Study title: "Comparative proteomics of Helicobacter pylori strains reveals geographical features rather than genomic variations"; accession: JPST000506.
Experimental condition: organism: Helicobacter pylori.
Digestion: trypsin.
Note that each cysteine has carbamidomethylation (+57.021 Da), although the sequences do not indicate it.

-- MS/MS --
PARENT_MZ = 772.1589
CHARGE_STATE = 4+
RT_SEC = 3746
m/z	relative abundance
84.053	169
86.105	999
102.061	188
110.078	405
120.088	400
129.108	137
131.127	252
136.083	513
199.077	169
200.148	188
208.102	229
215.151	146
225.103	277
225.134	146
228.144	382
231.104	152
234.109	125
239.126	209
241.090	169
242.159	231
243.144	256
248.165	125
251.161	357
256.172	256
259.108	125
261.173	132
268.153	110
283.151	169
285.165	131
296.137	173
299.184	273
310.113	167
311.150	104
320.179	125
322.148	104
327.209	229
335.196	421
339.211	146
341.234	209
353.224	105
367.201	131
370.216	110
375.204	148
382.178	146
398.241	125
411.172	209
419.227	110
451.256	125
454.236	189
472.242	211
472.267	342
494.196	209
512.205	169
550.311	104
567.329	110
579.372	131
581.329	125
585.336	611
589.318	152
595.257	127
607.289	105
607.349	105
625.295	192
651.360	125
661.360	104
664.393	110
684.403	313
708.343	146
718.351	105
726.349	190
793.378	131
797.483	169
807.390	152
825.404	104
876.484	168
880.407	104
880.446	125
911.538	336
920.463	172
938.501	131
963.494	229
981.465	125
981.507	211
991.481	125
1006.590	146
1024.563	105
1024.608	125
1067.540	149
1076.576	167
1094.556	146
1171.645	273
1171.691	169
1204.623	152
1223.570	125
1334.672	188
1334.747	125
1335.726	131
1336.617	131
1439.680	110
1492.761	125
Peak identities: 248.17: y2 | 335.20: y3 | 472.24: y4 | 585.34: y5 | 684.40: y6 | 797.48: y7 | 911.54: y8 | 1024.61: y9 | 1171.69: y10 | 1334.75: y11 | 1492.76: y13 | 991.48: y27³⁺ | 242.16: b2 | 398.24: b4 | 1006.59: b10 | 1335.73: b13 | 454.24: y4-H2O | 567.33: y5-H2O | 1204.62: b12-H2O | 296.14: int THG | 375.20: int FLN | 382.18: int AYF
Best hit: IQGVVITHGTDTLEESAYFLNLVLHSTK (confidence 0.95)
Modifications: none; Monoisotopic mass: 3084.6132 Da; Cleavages seen: 16 of 27; Source protein: Probable L-asparaginase (ansA, Q9ZLB9); Species: Helicobacter pylori; Order not fixed by the main ion series: G3-V4, V5-T10, D11-L13, S16-A17, T27-K28